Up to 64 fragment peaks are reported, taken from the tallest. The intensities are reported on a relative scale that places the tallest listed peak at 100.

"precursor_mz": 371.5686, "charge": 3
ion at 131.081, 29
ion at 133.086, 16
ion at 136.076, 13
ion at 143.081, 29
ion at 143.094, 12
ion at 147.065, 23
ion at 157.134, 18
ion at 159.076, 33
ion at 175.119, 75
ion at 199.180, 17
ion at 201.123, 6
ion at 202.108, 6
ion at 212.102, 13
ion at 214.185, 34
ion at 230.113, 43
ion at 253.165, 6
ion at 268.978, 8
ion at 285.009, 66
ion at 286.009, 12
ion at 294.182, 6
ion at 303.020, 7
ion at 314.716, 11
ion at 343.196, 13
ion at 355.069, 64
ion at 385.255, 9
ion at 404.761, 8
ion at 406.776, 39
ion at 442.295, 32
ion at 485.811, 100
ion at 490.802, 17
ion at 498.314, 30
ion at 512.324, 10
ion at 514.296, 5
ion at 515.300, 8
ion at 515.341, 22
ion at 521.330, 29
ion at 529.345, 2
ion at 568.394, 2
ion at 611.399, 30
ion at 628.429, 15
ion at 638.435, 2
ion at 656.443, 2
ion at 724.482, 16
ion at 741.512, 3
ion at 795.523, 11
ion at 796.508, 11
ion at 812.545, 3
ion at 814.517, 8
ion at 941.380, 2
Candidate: AASAALIALRR
Conf.: secure, 99%
Also possible: -
Chemical formula: C48H89N17O13
Calculated monoisotopic mass: 1111.6826 Da
Backbone bonds with an ion: 8 of 10
Precursor neutral mass: 1111.684 Da
Fragment matches:
m/z 485.811: y9(2+)
m/z 175.119: y1
m/z 230.113: b3
m/z 406.776: y7(2+)
m/z 159.076: internal AS
m/z 442.295: y8(2+)
m/z 498.314: y4-NH3
m/z 611.399: y5-NH3
m/z 143.081: b2
m/z 131.081: internal AS-CO
m/z 521.330: y10(2+)
m/z 515.341: y4
m/z 724.482: y6-NH3
m/z 628.429: y5
m/z 212.102: b3-H2O
m/z 343.196: internal SAAL
m/z 795.523: y7-NH3
m/z 314.716: y5(2+)
m/z 512.324: y10-H2O(2+)
m/z 812.545: y7
m/z 741.512: y6

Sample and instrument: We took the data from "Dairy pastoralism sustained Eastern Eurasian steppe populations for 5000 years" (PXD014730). Sample conditions: organism: Homo sapiens (ancient); material: dental calculus; extract: demineralized, SP3 protein extraction. The digestion used trypsin. Measured on Q Exactive.